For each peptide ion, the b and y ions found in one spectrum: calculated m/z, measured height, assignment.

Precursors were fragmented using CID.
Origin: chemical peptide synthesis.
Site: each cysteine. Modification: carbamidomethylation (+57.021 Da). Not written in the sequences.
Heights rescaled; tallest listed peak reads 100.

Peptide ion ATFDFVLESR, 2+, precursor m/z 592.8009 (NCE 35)
173.092, int 4 [b2]
175.119, int 2 [y1]
262.151, int 32 [y2]
302.177, int 13 [y5(2+)]
375.711, int 2 [y6(2+)]
391.194, int 64 [y3]
433.224, int 8 [y7(2+)]
435.187, int 21 [b4]
504.278, int 100 [y4]
506.759, int 62 [y8(2+)]
557.282, int 17 [y9(2+)]
582.256, int 21 [b5]
603.346, int 68 [y5]
681.324, int 38 [b6]
750.414, int 53 [y6]
794.408, int 26 [b7]
865.441, int 47 [y7]
923.451, int 19 [b8]
1010.483, int 4 [b9]
1012.510, int 55 [y8]

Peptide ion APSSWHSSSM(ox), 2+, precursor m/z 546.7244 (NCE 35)
166.053, int 9 [y1]
169.097, int 5 [b2]
253.085, int 12 [y2]
256.129, int 4 [b3]
340.117, int 5 [y3]
343.161, int 4 [b4]
375.647, int 2 [y6(2+)]
427.149, int 14 [y4]
462.679, int 28 [y8(2+)]
464.201, int 25 [b9(2+)]
511.206, int 100 [y9(2+)]
529.241, int 21 [b5]
564.208, int 13 [y5]
666.299, int 20 [b6]
750.288, int 13 [y6]
753.331, int 7 [b7]
837.320, int 13 [y7]
840.363, int 10 [b8]
924.352, int 35 [y8]
927.396, int 20 [b9]

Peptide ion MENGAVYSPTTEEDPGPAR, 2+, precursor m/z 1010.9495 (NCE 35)
375.133, int 1 [b3]
486.225, int 4 [y9(2+)]
497.283, int 63 [y5]
503.192, int 3 [b5]
536.749, int 3 [y10(2+)]
585.275, int 11 [y11(2+)]
602.260, int 8 [b6]
612.310, int 7 [y6]
710.323, int 3 [y13(2+)]
741.353, int 6 [y7]
759.857, int 4 [y14(2+)]
765.324, int 14 [b7]
795.376, int 2 [y15(2+)]
823.886, int 4 [y16(2+)]
852.356, int 15 [b8]
870.395, int 9 [y8]
880.908, int 9 [y17(2+)]
945.429, int 4 [y18(2+)]
949.408, int 6 [b9]
971.443, int 9 [y9]
1050.456, int 3 [b10]
1072.491, int 3 [y10]
1151.504, int 8 [b11]
1169.543, int 100 [y11]
1256.575, int 97 [y12]
1280.546, int 4 [b12]
1409.589, int 6 [b13]
1419.639, int 89 [y13]
1518.707, int 21 [y14]
1524.616, int 42 [b14]
1589.744, int 2 [y15]
1646.766, int 3 [y16]
1846.780, int 1 [b18]

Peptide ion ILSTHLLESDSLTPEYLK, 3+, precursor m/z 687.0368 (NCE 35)
227.175, int 7 [b2]
260.197, int 2 [y2]
314.207, int 6 [b3]
325.181, int 5 [y5(2+)]
375.705, int 8 [y6(2+)]
389.745, int 1 [b7(2+)]
423.260, int 8 [y3]
432.247, int 4 [y7(2+)]
454.266, int 6 [b8(2+)]
475.763, int 3 [y8(2+)]
497.782, int 8 [b9(2+)]
533.277, int 4 [y9(2+)]
552.314, int 10 [b5]
555.295, int 18 [b10(2+)]
576.793, int 3 [y10(2+)]
598.812, int 41 [b11(2+)]
641.314, int 23 [y11(2+)]
649.356, int 89 [y5]
655.354, int 29 [b12(2+)]
665.398, int 9 [b6]
697.856, int 1 [y12(2+)]
705.877, int 21 [b13(2+)]
750.403, int 100 [y6]
754.404, int 4 [b14(2+)]
778.482, int 13 [b7]
818.925, int 3 [b15(2+)]
863.487, int 17 [y7]
873.451, int 2 [y15(2+)]
900.457, int 7 [b16(2+)]
907.525, int 42 [b8]
916.967, int 23 [y16(2+)]
950.519, int 12 [y8]
956.999, int 11 [b17(2+)]
973.509, int 2 [y17(2+)]
994.557, int 3 [b9]
1065.546, int 4 [y9]
1109.584, int 10 [b10]
1152.578, int 2 [y10]
1196.616, int 4 [b11]
1281.621, int 2 [y11]
1309.700, int 2 [b12]
1410.747, int 1 [b13]

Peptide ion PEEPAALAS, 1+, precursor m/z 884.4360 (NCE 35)
356.145, int 10 [b3]
453.198, int 3 [b4]
524.235, int 6 [b5]
529.298, int 26 [y6]
595.272, int 23 [b6]
658.341, int 5 [y7]
708.356, int 70 [b7]
779.393, int 100 [b8]

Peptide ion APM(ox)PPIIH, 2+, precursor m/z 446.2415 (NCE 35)
156.077, int 12 [y1]
169.097, int 6 [b2]
269.161, int 3 [y2]
316.133, int 10 [b3]
362.197, int 62 [y6(2+)]
410.723, int 100 [y7(2+)]
413.185, int 2 [b4]
479.298, int 8 [y4]
576.350, int 86 [y5]
623.322, int 3 [b6]
723.386, int 23 [y6]
736.406, int 20 [b7]

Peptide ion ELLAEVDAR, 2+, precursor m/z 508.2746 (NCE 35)
175.119, int 3 [y1]
243.134, int 23 [b2]
246.156, int 20 [y2]
330.669, int 1 [y6(2+)]
356.218, int 11 [b3]
361.183, int 57 [y3]
387.211, int 30 [y7(2+)]
427.255, int 8 [b4]
443.753, int 2 [y8(2+)]
460.251, int 92 [y4]
556.298, int 6 [b5]
589.294, int 100 [y5]
655.366, int 4 [b6]
660.331, int 70 [y6]
770.393, int 8 [b7]
773.415, int 42 [y7]

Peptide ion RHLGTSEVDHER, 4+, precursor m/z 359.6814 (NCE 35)
147.587, int 11 [b2(2+)]
175.119, int 7 [y1]
189.112, int 2 [b5(3+)]
204.129, int 11 [b3(2+)]
221.114, int 65 [y3(2+)]
232.640, int 13 [b4(2+)]
261.137, int 6 [b7(3+)]
262.124, int 2 [y6(3+)]
278.627, int 16 [y4(2+)]
283.164, int 6 [b5(2+)]
291.135, int 2 [y7(3+)]
294.167, int 72 [b2]
304.162, int 20 [y2]
324.818, int 6 [y8(3+)]
326.680, int 7 [b6(2+)]
328.162, int 35 [y5(2+)]
332.502, int 5 [b9(3+)]
343.825, int 21 [y9(3+)]
378.188, int 9 [b10(3+)]
381.519, int 11 [y10(3+)]
391.201, int 31 [b7(2+)]
392.683, int 9 [y6(2+)]
407.251, int 8 [b3]
421.202, int 12 [b11(3+)]
427.206, int 11 [y11(3+)]
436.199, int 38 [y7(2+)]
441.220, int 33 [y3]
464.273, int 5 [b4]
486.723, int 52 [y8(2+)]
498.249, int 20 [b9(2+)]
515.233, int 100 [y9(2+)]
556.247, int 16 [y4]
565.320, int 4 [b5]
571.775, int 5 [y10(2+)]
655.316, int 6 [y5]
781.395, int 2 [b7]
784.358, int 2 [y6]

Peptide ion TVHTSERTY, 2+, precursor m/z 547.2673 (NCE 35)
201.123, int 3 [b2]
283.129, int 1 [y2]
338.182, int 8 [b3]
406.206, int 3 [b7(2+)]
439.230, int 5 [y3]
447.209, int 100 [y7(2+)]
456.730, int 20 [b8(2+)]
496.743, int 2 [y8(2+)]
526.262, int 2 [b5]
655.305, int 9 [y5]
756.352, int 18 [y6]
811.406, int 1 [b7]
893.411, int 7 [y7]

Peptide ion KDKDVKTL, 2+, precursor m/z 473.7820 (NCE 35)
233.150, int 45 [y2]
244.129, int 12 [b2]
352.221, int 2 [y6(2+)]
357.711, int 52 [b6(2+)]
361.245, int 13 [y3]
372.224, int 14 [b3]
408.235, int 100 [b7(2+)]
409.735, int 9 [y7(2+)]
460.313, int 41 [y4]
487.251, int 31 [b4]
575.340, int 12 [y5]
586.320, int 30 [b5]
703.435, int 20 [y6]
714.414, int 86 [b6]
815.462, int 1 [b7]
818.462, int 47 [y7]

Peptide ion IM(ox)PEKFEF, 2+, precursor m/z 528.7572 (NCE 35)
166.086, int 2 [y1]
261.127, int 23 [b2]
398.697, int 2 [y6(2+)]
446.218, int 6 [b7(2+)]
472.215, int 6 [y7(2+)]
762.385, int 2 [b6]
796.388, int 100 [y6]
891.428, int 5 [b7]

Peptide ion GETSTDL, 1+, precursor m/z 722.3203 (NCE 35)
247.129, int 4 [y2]
288.119, int 8 [b3]
348.177, int 6 [y3]
375.151, int 6 [b4]
435.209, int 14 [y4]
476.199, int 31 [b5]
536.256, int 36 [y5]
591.226, int 100 [b6]